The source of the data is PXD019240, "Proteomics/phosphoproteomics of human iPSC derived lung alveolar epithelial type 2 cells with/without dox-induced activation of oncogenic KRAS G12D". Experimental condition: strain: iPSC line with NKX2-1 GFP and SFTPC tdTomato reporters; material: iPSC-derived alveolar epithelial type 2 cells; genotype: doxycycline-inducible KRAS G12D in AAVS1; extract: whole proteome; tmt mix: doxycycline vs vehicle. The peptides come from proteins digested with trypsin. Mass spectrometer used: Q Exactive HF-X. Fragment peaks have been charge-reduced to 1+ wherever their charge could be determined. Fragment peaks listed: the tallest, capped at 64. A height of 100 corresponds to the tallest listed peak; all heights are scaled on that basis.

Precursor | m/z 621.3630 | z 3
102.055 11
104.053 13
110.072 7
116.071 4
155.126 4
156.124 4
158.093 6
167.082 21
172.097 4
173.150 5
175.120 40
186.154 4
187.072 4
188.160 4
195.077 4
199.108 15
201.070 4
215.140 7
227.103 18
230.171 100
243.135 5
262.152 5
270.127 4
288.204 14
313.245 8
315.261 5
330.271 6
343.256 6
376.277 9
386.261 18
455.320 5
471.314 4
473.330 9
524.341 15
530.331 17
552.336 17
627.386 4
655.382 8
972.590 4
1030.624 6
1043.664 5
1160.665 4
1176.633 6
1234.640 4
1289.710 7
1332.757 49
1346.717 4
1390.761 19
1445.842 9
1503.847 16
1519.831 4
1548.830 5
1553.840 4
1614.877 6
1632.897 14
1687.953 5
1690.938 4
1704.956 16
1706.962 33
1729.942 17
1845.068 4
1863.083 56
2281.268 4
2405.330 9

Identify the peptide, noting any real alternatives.
(tmt)-LQK(tmt)SQSSDLLER
ID confidence: 99%
Other candidates: none

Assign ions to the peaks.
imm. E = 102.055, y1-17 = 158.093, y1 = 175.120, cleaved tag = 230.171, a1 = 315.261, b1 = 343.256, b2 = 471.314, y4 = 530.331, b5 = 1043.664, b8 = 1332.757, b9 = 1445.842, y11 = 1519.831

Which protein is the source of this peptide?
Mitotic interactor and substrate of PLK1 (MISP, Q8IVT2), residues 538 to 549.

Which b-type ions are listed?
b1, b2, b5, b8 and b9.